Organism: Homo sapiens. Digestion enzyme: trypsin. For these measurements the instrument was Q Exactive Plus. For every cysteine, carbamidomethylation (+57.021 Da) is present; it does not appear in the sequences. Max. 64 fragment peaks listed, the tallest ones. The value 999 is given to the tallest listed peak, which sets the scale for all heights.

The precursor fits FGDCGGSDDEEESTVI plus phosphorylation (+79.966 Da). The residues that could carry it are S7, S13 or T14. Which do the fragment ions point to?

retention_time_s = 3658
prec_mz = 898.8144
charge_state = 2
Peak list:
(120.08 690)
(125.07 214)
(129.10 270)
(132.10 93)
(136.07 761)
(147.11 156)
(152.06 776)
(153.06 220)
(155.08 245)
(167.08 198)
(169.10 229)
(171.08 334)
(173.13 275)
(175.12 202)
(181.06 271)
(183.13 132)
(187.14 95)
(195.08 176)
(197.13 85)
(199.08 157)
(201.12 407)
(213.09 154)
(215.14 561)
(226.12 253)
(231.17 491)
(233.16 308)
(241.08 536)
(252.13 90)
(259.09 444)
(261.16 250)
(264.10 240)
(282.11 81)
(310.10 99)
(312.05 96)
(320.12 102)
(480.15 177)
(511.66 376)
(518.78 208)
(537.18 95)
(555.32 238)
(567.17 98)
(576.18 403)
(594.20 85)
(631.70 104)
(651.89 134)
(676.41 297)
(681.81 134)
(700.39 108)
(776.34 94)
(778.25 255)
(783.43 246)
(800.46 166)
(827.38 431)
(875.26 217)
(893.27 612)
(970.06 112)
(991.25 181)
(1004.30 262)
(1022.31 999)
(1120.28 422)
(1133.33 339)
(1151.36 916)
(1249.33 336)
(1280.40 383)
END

The site of modification is S7; the peptide is FGDCGGS(+79.97)DDEEESTVI. With the modification on S7 there is a fit to b9 at 991.25 and b11 at 1249.33; with it on S13 there is not. Checked against b9 at 991.25 and b11 at 1249.33: S7 fits, no fit for T14.

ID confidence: confident
Annotated peaks:
Imm-F: 120.08
y1: 132.10
y2: 231.17
b3: 320.12
b4: 480.15
b5: 537.18
b6-H2O: 576.18
b6: 594.20
b8-H3PO4: 778.25
b9-H3PO4: 893.27
b9: 991.25
b10-H3PO4: 1022.31
b11-H3PO4: 1151.36
b11: 1249.33
b12-H3PO4: 1280.40